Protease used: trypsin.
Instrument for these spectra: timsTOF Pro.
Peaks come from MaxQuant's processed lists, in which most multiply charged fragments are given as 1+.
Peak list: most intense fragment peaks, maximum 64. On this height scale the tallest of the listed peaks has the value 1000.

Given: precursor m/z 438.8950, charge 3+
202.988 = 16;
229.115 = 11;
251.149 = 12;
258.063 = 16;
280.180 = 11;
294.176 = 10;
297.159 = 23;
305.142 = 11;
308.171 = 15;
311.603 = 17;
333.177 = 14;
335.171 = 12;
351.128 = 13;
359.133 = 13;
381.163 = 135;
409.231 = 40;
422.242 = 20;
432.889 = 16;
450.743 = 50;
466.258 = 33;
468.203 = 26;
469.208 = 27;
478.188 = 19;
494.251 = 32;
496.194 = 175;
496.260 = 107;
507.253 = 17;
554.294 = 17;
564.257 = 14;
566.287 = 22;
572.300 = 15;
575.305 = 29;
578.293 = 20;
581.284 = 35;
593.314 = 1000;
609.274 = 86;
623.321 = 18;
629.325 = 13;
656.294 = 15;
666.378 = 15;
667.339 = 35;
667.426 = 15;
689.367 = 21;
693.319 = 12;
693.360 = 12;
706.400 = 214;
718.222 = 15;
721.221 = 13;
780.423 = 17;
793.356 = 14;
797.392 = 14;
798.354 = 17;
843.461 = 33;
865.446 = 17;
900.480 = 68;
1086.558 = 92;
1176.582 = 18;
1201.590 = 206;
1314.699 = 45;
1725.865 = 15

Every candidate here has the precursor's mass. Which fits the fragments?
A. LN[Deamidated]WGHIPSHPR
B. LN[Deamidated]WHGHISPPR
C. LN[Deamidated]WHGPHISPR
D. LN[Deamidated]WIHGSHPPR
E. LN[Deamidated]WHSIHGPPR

Answer: A, LN[Deamidated]WGHIPSHPR.

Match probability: 98%
Annotation:
229.115,b2
251.149,int HI
297.159,y5++
305.142,b5++
308.171,int GHI
359.133,int N[Deamidated]WG
409.231,y3
432.889,precursor-H2O+++
450.743,y8++
494.251,int WGHI
496.194,int N[Deamidated]WGH
496.260,y4
575.305,y5-H2O
581.284,a5
593.314,y5
609.274,b5
689.367,y6-NH3
706.400,y6
843.461,y7
900.480,y8
1086.558,y9
1201.590,y10